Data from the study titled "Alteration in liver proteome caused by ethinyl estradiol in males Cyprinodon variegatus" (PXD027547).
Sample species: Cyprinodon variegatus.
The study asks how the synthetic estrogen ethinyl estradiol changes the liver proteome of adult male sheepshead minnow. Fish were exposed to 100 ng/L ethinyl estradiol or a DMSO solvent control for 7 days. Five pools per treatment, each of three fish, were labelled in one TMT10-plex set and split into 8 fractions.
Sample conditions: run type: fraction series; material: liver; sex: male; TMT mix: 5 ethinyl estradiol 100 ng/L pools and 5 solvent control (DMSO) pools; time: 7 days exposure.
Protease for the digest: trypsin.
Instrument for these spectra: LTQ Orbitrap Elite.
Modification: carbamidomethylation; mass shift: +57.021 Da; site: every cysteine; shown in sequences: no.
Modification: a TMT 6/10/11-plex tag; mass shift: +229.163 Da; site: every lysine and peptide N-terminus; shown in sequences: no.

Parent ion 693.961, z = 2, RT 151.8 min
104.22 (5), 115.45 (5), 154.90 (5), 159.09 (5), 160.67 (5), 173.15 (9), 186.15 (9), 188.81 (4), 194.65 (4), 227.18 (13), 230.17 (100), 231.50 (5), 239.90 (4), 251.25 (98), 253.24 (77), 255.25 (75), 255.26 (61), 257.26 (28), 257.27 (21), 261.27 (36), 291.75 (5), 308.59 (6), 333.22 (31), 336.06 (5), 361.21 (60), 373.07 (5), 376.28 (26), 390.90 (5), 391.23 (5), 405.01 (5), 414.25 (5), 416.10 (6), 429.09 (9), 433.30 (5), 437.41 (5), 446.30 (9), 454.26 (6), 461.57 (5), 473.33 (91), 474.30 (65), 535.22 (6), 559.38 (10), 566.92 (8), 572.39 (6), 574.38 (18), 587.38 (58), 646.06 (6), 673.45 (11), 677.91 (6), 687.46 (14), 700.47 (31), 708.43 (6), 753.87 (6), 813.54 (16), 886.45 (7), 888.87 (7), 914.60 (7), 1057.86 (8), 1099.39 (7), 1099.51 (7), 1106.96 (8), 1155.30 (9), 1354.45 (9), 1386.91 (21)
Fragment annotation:
mz,ion
230.17,cleaved tag
333.22,a1+
361.21,b1+
376.28,y1+
446.30,a2+
473.33,y2+
474.30,b2+
559.38,a3+
574.38,y3+
587.38,b3+
687.46,y4+
700.47,b4+
813.54,b5+
914.60,b6+
Rank 1: MLLLITPK
Probability correct: 99%
Mods: only the fixed ones; Matched intensity: 44%; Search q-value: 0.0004; Source protein: Anion exchange protein (A0A3Q2D550); Position in protein: 755-762; Species: Cyprinodon variegatus; Measured neutral mass: 1385.907 Da; Order not fixed by the main ion series: none